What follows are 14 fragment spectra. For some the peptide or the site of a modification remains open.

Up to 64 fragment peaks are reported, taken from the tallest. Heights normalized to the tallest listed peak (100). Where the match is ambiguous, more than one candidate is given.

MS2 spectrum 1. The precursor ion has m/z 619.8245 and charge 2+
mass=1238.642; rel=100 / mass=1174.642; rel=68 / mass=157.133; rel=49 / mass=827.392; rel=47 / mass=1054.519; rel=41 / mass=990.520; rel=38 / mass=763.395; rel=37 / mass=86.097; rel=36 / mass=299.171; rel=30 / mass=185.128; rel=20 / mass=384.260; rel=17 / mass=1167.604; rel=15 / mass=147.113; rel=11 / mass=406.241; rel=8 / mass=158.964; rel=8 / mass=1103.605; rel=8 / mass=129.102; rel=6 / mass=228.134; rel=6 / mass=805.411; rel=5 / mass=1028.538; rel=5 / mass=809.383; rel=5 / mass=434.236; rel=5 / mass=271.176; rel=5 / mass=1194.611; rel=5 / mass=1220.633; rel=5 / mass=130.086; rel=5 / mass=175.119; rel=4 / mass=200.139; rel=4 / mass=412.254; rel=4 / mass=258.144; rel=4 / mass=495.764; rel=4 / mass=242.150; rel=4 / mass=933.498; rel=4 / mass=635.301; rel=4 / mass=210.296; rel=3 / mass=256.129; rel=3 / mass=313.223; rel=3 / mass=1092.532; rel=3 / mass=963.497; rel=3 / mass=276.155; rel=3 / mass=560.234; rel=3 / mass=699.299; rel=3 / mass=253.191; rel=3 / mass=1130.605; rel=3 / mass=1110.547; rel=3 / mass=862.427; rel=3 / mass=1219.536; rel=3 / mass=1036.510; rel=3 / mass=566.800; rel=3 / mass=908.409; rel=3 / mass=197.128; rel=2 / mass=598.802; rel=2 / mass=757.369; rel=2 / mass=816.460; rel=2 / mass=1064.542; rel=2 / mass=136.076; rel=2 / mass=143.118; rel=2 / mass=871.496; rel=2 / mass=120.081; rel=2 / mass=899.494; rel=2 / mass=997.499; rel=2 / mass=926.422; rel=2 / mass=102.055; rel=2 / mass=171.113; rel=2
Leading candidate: unknown

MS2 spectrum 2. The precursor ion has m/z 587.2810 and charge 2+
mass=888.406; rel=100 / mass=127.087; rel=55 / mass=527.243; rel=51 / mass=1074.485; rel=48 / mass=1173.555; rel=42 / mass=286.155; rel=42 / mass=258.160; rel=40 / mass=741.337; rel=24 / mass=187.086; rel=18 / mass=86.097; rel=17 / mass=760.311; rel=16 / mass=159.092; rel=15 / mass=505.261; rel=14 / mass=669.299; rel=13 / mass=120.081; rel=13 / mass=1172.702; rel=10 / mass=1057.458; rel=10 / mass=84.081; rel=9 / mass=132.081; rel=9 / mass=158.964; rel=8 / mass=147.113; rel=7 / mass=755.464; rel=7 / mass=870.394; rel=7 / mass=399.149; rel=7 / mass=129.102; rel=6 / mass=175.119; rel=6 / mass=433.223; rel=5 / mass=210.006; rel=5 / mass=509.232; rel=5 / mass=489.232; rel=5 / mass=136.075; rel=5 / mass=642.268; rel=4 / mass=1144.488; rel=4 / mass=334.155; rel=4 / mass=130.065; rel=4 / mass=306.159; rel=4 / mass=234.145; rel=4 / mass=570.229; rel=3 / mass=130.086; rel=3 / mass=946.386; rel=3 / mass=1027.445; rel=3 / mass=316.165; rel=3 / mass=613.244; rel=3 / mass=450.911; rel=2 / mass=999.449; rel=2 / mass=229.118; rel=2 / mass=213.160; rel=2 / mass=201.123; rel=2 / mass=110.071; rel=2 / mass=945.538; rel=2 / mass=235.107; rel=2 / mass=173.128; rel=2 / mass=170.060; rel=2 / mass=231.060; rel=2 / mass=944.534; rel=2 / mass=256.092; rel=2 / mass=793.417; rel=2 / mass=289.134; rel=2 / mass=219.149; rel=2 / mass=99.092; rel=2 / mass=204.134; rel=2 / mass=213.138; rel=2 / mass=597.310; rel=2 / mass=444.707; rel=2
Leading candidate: VWFVDPSSSK with a sodium ion in place of a proton (+21.982 Da); the site is not settled
Reliability: very likely
Could also be: n/a
Fragment ions:
- 84.08: K-17 immonium
- 120.08: F immonium
- 129.10: y1-18
- 130.09: y1-17
- 147.11: y1
- 159.09: W immonium
- 234.15: y2
- 258.16: a2
- 286.16: b2
- 306.16: WF-28 internal
- 334.16: WF internal
- 433.22: b3
- 444.71: y8(2+)
- 505.26: y5
- 570.23: WFVD[Cation:Na] internal
- 642.27: y6
- 669.30: b5
- 741.34: y7
- 870.39: y8-18
- 888.41: y8
- 999.45: a9
- 1027.45: b9
- 1057.46: y9-17
- 1074.49: y9
- 1173.56: precursor

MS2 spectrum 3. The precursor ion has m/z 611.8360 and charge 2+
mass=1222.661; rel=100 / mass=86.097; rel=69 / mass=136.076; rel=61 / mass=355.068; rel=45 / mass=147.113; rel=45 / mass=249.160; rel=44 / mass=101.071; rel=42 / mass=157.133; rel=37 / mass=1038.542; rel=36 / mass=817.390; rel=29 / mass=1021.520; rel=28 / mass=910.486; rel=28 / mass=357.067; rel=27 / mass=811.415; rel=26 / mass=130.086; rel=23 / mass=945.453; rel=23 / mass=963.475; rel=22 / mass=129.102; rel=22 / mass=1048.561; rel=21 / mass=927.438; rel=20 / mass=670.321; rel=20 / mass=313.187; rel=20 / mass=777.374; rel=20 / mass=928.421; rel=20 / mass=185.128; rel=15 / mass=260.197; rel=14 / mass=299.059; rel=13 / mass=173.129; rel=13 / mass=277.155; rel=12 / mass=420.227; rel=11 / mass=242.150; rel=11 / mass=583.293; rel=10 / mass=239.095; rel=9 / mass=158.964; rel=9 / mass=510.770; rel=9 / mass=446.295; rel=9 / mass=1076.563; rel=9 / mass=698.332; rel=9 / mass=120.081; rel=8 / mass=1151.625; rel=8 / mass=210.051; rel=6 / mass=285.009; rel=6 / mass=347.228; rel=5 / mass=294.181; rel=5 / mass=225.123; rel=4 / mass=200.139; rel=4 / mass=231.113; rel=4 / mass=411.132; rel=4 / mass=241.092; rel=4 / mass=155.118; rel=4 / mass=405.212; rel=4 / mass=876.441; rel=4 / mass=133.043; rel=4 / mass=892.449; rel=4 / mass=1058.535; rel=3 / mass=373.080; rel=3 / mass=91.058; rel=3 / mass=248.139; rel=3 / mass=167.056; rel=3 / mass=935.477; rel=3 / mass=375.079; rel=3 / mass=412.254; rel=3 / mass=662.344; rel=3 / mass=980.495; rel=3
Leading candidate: ALQVLDDVSIK with a sodium ion in place of a proton (+21.982 Da); the site is not settled
Reliability: very likely
Could also be: n/a
Fragment ions:
- 86.10: L/I immonium
- 101.07: Q immonium
- 129.10: y1-18
- 130.09: y1-17
- 147.11: y1
- 157.13: a2
- 185.13: b2
- 242.15: LQ internal
- 260.20: y2
- 313.19: b3
- 347.23: y3
- 412.25: b4
- 446.30: y4
- 510.77: y9-18(2+)
- 662.34: b6
- 698.33: y6
- 777.37: b7
- 811.42: y7
- 876.44: b8
- 910.49: y8
- 935.48: a9
- 963.48: b9
- 1021.52: y9-17
- 1038.54: y9
- 1048.56: a10
- 1076.56: b10
- 1151.63: y10
- 1222.66: precursor

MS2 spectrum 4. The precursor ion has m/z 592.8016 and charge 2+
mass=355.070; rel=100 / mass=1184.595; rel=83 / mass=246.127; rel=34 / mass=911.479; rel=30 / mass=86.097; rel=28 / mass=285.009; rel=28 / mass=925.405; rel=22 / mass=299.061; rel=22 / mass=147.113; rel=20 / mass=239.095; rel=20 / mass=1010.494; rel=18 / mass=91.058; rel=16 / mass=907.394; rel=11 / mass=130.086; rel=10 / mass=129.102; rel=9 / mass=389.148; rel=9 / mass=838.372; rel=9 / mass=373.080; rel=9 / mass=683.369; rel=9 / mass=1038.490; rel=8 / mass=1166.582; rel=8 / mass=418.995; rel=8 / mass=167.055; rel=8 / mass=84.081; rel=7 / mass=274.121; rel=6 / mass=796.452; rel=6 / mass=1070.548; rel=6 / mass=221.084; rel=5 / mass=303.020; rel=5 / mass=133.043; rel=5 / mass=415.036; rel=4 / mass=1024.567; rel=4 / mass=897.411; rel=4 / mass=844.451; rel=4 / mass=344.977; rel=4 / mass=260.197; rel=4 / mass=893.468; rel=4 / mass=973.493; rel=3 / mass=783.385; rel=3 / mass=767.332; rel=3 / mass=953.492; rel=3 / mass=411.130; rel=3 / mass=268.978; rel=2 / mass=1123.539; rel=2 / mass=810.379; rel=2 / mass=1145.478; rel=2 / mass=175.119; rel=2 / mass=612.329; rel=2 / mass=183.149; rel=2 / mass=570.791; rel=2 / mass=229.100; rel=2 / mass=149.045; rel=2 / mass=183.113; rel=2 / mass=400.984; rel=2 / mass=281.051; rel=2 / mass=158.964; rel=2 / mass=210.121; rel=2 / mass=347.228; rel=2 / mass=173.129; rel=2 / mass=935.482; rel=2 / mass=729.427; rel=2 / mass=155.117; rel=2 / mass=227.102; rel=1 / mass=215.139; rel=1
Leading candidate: none found

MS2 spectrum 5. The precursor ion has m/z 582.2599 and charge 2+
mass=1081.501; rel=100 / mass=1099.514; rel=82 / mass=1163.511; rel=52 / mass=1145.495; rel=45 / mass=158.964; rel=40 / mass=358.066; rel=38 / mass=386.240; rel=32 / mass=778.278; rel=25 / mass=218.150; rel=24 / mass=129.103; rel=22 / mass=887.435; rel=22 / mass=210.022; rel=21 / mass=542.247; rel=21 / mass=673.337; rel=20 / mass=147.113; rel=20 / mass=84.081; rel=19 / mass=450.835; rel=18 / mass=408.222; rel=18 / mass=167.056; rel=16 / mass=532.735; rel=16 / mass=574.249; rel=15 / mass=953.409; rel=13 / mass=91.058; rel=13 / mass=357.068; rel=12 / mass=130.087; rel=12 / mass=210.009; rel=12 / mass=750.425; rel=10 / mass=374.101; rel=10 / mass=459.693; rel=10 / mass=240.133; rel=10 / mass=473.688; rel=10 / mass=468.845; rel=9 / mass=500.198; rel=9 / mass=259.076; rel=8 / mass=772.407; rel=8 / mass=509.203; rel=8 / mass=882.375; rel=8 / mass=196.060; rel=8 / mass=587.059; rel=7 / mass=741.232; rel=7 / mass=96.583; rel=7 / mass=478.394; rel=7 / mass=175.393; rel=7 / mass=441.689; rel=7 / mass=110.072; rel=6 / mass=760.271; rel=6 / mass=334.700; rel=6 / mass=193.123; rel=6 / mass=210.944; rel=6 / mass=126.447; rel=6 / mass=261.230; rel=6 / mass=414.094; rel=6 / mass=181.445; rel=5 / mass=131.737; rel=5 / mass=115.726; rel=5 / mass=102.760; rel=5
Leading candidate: EM[Oxidation]DVQHPAAK, carrying a sodium ion in place of a proton (+21.982 Da) at an undetermined site
Reliability: very likely
Could also be: n/a
Fragment ions:
- 84.08: K-17 immonium
- 110.07: H immonium
- 129.10: y1-18
- 130.09: y1-17
- 147.11: y1
- 218.15: y2
- 240.13: PAA internal
- 259.08: b2-18
- 386.24: y4
- 414.09: b3
- 473.69: b8(2+)
- 500.20: b9-18(2+)
- 509.20: b9(2+)
- 750.43: y7
- 760.27: b6-18
- 778.28: b6
- 882.38: b8-64
- 887.44: y8
- 953.41: b9-64
- 1163.51: precursor

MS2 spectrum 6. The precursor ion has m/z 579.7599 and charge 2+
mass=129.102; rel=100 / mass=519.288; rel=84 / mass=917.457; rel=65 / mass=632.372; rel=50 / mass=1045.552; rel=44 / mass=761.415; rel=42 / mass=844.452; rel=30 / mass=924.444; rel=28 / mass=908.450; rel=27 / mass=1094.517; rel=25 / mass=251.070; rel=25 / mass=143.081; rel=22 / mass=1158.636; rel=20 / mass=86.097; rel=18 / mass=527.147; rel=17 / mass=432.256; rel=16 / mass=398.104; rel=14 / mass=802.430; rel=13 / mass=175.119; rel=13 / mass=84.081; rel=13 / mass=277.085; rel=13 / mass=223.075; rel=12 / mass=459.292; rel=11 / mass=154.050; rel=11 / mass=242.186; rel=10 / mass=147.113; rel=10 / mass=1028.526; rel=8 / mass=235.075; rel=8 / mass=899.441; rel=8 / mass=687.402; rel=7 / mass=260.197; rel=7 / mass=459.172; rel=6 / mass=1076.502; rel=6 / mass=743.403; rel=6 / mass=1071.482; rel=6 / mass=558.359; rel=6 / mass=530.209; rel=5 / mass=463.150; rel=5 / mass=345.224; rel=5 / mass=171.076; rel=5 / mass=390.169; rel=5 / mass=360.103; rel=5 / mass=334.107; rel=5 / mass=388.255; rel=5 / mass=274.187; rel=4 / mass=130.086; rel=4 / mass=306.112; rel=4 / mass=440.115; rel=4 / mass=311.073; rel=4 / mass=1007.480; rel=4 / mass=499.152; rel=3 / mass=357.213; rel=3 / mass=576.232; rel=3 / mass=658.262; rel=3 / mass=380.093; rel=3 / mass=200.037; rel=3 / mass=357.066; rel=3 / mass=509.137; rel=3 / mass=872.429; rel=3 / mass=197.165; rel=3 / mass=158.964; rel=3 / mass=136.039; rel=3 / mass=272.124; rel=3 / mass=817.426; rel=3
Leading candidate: SM[Dioxidation]M[Oxidation]EISSAVR
Reliability: very likely
Could also be: n/a
Fragment ions:
- 86.10: L/I immonium
- 175.12: y1
- 223.08: a2
- 251.07: b2
- 274.19: y2
- 334.11: b3-64
- 345.22: y3
- 380.09: b3-18
- 390.17: M[Oxidation]EI internal
- 398.10: b3
- 432.26: y4
- 440.12: M[Dioxidation]M[Oxidation]E internal
- 463.15: b4-64
- 499.15: a4
- 509.14: b4-18
- 519.29: y5
- 527.15: b4
- 576.23: b5-64
- 632.37: y6
- 743.40: y7-18
- 761.42: y7
- 844.45: y8-64
- 908.45: y8
- 1007.48: y9-64
- 1071.48: y9

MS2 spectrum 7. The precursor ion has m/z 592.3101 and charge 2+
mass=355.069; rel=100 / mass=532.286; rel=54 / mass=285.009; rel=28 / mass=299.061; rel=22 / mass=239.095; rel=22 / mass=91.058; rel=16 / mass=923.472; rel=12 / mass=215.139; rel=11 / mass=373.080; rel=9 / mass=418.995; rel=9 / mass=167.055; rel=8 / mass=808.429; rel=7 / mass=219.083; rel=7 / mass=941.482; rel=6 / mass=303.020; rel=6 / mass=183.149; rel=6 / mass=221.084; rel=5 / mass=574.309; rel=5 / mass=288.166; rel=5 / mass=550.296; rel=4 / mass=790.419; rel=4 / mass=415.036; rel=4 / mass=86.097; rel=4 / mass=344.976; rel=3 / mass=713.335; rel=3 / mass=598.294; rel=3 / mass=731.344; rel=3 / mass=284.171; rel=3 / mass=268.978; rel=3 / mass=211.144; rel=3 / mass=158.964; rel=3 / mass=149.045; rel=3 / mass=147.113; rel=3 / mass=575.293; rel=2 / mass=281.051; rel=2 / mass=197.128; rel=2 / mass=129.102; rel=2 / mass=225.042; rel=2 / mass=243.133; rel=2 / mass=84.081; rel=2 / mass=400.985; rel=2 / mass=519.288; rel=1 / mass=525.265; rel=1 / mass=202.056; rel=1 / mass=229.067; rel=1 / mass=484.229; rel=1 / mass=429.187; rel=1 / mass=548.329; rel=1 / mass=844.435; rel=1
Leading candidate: ELPITQW[Dioxidation]HK
Reliability: toss-up
Could also be: n/a
Fragment ions:
- 84.08: K-17 immonium
- 86.10: L/I immonium
- 129.10: y1-18
- 147.11: y1
- 215.14: a2
- 243.13: b2
- 284.17: y2
- 484.23: y3-18
- 713.34: y5-18
- 731.34: y5
- 844.44: y6
- 923.47: y7-18
- 941.48: y7

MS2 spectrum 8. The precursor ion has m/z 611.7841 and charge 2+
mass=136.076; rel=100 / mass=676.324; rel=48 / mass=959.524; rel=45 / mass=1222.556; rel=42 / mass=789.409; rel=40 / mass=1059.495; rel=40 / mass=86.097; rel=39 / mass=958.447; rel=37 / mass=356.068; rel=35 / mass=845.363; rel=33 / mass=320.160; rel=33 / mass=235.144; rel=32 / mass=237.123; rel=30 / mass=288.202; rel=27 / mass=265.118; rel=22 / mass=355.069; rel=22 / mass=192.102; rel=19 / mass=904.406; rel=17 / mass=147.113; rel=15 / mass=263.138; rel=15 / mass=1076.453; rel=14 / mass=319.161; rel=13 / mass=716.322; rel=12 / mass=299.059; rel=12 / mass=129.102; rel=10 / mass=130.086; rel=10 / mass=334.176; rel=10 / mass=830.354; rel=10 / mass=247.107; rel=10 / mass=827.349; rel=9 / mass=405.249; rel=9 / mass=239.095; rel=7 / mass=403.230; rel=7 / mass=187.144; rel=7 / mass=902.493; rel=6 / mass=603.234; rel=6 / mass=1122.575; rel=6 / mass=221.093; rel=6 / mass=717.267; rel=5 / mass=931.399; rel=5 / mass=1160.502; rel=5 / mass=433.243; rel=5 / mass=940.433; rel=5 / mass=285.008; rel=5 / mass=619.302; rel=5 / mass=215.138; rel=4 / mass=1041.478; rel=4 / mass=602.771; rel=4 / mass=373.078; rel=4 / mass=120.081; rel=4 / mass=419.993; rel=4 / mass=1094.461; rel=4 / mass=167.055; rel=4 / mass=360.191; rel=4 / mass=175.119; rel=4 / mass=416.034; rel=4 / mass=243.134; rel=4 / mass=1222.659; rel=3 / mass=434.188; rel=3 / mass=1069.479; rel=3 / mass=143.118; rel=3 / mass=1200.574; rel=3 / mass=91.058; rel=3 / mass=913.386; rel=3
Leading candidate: unknown

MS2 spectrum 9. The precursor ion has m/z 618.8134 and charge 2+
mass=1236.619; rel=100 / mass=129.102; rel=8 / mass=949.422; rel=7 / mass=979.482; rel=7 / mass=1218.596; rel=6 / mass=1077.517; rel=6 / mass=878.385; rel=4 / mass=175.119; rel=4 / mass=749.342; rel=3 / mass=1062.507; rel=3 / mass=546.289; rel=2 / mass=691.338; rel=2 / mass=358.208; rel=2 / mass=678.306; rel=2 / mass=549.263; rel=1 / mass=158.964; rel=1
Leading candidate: KEAPKDEIER and a sodium ion in place of a proton (+21.982 Da), position not fixed by the fragments
Reliability: toss-up
Could also be: n/a
Fragment ions:
- 175.12: y1
- 546.29: y4
- 691.34: b6
- 979.48: y8
- 1062.51: b9
- 1236.62: precursor

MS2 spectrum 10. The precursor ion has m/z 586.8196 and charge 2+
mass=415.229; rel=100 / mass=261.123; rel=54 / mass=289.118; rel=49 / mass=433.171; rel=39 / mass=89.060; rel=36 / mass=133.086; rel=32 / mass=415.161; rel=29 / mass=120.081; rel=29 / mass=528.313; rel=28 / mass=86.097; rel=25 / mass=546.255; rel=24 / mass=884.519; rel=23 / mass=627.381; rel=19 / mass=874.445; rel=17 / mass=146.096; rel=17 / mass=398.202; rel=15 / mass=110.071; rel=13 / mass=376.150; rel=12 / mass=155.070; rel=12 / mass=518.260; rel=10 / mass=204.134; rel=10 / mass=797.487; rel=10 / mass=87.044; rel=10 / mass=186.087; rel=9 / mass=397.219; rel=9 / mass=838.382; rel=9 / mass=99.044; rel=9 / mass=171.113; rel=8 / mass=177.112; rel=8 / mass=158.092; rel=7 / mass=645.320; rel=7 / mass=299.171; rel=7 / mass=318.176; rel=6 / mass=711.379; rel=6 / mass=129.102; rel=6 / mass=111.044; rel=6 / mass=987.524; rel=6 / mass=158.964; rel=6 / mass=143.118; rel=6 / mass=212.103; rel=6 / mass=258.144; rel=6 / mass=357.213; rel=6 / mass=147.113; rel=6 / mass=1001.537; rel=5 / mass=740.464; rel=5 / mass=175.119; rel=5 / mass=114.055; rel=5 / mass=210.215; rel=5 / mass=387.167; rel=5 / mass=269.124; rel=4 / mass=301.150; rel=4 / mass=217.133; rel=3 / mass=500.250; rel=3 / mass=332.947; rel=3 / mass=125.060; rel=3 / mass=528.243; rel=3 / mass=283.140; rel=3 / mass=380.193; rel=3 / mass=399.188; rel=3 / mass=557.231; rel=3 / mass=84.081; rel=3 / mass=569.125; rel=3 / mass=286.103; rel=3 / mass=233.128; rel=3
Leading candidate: [Delta:H(2)C(2)]-FDSGLVLPNGK
Reliability: very likely
Could also be: n/a
Fragment ions:
- 84.08: K-17 immonium
- 86.10: L/I immonium
- 120.08: F immonium
- 129.10: y1-18
- 143.12: GL-28 internal
- 146.10: a1
- 147.11: y1
- 171.11: GL internal
- 204.13: y2
- 212.10: PN internal
- 258.14: SGL internal
- 261.12: a2
- 269.12: PNG internal
- 289.12: b2
- 301.15: y3-17
- 318.18: y3
- 357.21: SGLV internal
- 376.15: b3
- 397.22: y4-18
- 398.20: y4-17
- 415.16: b4-18
- 415.23: y4
- 433.17: b4
- 518.26: a5
- 528.24: b5-18
- 528.31: y5
- 546.26: b5
- 627.38: y6
- 645.32: b6
- 740.46: y7
- 797.49: y8
- 884.52: y9

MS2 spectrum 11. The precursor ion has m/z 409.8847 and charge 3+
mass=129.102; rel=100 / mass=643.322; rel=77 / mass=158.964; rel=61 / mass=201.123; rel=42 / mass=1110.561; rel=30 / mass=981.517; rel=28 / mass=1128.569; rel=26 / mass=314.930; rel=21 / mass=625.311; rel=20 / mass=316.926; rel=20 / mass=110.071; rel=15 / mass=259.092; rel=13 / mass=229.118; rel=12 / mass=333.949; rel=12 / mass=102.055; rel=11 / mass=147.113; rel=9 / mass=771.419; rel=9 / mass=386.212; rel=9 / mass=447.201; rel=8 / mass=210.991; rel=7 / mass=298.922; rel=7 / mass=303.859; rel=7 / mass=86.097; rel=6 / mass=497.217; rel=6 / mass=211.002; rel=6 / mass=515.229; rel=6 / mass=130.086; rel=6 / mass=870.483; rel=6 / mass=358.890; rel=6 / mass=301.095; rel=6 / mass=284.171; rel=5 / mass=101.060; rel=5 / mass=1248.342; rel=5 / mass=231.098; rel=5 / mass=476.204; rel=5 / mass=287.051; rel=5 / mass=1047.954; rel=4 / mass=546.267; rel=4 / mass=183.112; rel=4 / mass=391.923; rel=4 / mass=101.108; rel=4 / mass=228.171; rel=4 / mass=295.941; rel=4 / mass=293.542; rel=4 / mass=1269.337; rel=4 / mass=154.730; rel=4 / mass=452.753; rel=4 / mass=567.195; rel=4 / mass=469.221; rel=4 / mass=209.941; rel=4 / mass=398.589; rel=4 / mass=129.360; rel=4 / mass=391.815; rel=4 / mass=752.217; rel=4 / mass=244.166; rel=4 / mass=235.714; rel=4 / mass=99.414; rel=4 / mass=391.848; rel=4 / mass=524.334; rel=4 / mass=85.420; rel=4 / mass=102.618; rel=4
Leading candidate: VEEVKPVM[Dioxidation]HK
Reliability: very likely
Could also be: n/a
Fragment ions:
- 101.11: K immonium
- 102.06: E immonium
- 110.07: H immonium
- 129.10: y1-18
- 130.09: y1-17
- 147.11: y1
- 201.12: a2
- 229.12: b2
- 284.17: y2
- 386.21: y6(2+)
- 447.20: y3
- 497.22: PVM[Dioxidation]H internal
- 546.27: y4
- 643.32: y5
- 771.42: y6
- 870.48: y7
- 981.52: y8-18
- 1110.56: y9-18
- 1128.57: y9

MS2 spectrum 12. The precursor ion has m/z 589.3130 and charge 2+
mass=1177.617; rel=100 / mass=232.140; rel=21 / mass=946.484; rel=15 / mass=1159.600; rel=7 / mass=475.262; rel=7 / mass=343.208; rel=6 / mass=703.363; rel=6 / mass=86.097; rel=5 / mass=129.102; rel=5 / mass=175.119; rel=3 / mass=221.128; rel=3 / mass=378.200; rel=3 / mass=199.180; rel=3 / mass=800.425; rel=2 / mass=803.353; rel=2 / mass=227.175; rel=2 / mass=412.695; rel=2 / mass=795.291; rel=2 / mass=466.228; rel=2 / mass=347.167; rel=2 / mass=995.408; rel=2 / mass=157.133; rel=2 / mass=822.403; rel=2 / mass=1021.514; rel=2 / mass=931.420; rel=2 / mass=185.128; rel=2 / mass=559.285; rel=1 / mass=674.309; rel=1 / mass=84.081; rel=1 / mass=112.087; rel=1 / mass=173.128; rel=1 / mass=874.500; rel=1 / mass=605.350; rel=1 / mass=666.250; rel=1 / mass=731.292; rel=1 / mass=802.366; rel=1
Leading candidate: LLEPIDKDGR plus a sodium ion in place of a proton (+21.982 Da), site not determined
Reliability: very likely
Could also be: n/a
Fragment ions:
- 84.08: K-17 immonium
- 86.10: L/I immonium
- 112.09: R-17 immonium
- 175.12: y1
- 199.18: a2
- 227.18: b2
- 232.14: y2
- 347.17: y3
- 378.20: b3
- 703.36: b6
- 800.43: y7
- 946.48: b8
- 1177.62: precursor

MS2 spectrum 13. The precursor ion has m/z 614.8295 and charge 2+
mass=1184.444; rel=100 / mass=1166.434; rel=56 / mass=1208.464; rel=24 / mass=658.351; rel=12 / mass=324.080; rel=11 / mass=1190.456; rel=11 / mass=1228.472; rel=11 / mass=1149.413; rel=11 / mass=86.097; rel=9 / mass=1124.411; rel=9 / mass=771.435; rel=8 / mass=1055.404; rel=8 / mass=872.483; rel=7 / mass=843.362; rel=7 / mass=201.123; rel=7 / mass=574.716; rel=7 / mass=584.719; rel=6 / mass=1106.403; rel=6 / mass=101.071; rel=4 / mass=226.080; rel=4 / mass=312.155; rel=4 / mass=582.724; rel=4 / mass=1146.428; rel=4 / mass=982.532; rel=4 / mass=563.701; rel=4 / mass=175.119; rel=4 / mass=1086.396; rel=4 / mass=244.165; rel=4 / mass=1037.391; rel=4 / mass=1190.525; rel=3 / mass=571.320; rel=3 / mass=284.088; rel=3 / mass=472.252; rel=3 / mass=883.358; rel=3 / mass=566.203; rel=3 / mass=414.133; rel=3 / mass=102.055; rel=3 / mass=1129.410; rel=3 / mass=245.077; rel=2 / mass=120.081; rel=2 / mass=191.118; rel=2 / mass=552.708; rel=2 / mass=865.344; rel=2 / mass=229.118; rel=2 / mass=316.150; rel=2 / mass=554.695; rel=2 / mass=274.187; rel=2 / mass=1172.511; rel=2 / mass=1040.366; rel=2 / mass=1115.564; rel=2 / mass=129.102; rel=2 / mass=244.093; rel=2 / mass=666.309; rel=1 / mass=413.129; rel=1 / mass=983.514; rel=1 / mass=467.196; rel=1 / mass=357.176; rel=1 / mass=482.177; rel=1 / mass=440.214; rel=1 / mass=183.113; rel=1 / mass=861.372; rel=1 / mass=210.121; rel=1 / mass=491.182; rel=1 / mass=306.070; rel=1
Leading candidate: LDQTLSVRPEA
Reliability: near certain
Could also be: n/a
Fragment ions:
- 86.10: L/I immonium
- 101.07: Q immonium
- 102.06: E immonium
- 201.12: a2
- 229.12: b2
- 316.15: y3
- 357.18: b3
- 440.21: b4-18
- 472.25: y4
- 771.44: y7
- 872.48: y8
- 982.53: y9-18
- 983.51: y9-17
- 1115.56: y10

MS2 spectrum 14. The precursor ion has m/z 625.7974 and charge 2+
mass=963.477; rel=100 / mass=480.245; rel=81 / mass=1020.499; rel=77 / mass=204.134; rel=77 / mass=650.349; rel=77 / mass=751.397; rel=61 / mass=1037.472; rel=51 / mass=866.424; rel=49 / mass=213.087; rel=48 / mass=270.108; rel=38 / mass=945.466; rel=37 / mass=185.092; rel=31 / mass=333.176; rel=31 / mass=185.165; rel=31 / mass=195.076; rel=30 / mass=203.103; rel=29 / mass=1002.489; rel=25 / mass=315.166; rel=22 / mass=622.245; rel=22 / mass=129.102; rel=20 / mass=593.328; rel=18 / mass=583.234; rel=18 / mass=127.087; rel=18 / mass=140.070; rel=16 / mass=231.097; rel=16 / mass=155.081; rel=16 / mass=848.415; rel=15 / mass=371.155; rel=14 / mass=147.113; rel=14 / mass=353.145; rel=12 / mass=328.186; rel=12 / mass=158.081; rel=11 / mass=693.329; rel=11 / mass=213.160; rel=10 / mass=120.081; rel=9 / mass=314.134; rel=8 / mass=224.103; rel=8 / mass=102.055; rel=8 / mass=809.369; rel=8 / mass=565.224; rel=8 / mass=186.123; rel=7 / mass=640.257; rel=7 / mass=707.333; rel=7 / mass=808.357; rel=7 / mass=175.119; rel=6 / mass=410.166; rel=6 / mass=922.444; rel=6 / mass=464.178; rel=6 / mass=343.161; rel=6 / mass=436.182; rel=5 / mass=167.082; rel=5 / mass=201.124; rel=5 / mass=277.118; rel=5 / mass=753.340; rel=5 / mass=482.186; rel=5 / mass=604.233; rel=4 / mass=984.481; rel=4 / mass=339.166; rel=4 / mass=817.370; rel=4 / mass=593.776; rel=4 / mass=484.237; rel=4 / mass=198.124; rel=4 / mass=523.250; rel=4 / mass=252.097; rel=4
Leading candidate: ETGPDTGIFEGK
Reliability: near certain
Could also be: n/a
Fragment ions:
- 102.06: a1
- 120.08: F immonium
- 127.09: GP-28 internal
- 129.10: y1-18
- 147.11: y1
- 155.08: GP internal
- 186.12: y2-18
- 203.10: a2
- 204.13: y2
- 213.09: b2-18
- 231.10: b2
- 270.11: b3-18
- 277.12: FE internal
- 314.13: PDT internal
- 315.17: y3-18
- 333.18: y3
- 371.16: TGPD internal
- 480.25: y4
- 482.19: b5-18
- 484.24: PDTGI internal
- 583.23: b6-18
- 593.33: y5
- 640.26: b7-18
- 650.35: y6
- 751.40: y7
- 753.34: b8-18
- 848.42: y8-18
- 866.42: y8
- 945.47: y9-18
- 963.48: y9
- 1002.49: y10-18
- 1020.50: y10

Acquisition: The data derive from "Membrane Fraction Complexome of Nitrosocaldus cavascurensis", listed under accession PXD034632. Species sampled: Candidatus Nitrosocaldus cavascurensis. The study investigates the subunit composition of the archaeal ammonia monooxygenase (AMO) complex using blue-native PAGE complexome profiling of membrane protein complexes. This dataset covers the thermophilic ammonia-oxidizing archaeon Nitrosocaldus cavascurensis, grown as a bioreactor batch culture; selected gel bands from one membrane preparation were analysed by mass spectrometry. Membranes isolated by ultracentrifugation, solubilized with DDM, separated on 3-12% blue-native PAGE; bands excised, reduced, alkylated, trypsin digested, StageTip desalted; nanoLC (UltiMate 3000) Q Exactive HF-X, HCD, label-free. Protease: trypsin. The peak lists were processed by MaxQuant, which moves fragments of known charge to their 1+ m/z.